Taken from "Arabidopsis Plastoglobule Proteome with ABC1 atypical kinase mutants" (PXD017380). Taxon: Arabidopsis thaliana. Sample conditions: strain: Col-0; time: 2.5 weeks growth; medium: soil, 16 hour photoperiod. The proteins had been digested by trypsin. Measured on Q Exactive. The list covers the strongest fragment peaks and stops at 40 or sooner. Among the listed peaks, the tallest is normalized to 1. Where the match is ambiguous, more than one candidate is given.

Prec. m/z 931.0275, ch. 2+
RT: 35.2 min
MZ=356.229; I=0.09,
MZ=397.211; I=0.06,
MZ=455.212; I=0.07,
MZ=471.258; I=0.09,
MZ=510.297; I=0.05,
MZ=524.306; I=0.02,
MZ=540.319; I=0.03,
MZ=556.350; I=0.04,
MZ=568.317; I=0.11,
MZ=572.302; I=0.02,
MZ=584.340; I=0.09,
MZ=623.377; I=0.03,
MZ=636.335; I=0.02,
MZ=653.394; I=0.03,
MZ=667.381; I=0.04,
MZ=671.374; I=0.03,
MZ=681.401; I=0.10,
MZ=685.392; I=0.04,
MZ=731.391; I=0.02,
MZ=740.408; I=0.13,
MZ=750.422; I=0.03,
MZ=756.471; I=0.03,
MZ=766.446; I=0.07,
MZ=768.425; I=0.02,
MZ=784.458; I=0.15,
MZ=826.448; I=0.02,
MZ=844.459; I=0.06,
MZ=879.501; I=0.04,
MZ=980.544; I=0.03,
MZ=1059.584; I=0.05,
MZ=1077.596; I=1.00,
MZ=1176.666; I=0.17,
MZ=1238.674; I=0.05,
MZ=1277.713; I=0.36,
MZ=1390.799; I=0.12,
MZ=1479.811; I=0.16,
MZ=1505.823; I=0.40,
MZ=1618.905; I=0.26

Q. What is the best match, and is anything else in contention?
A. NKIDITVPTGAQIIYSK
How sure: 0.99

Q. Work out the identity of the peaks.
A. 356.229 b3, 397.211 y3, 471.258 b4, 510.297 y4, 556.350 a5, 584.340 b5, 623.377 y5, 667.381 b6-H2O, 685.392 b6, 766.446 b7-H2O, 784.458 b7, 879.501 y8, 980.544 y9, 1059.584 y10-H2O, 1077.596 y10, 1176.666 y11, 1238.674 b12, 1277.713 y12, 1390.799 y13, 1505.823 y14, 1618.905 y15

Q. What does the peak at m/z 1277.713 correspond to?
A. m/z 1277.713 is labelled y12, which refers to the last 12 residues (TVPTGAQIIYSK), charge 1+.

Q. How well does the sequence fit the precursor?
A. Compared with the calculated m/z (931.0251), the error amounts to +2.6 ppm.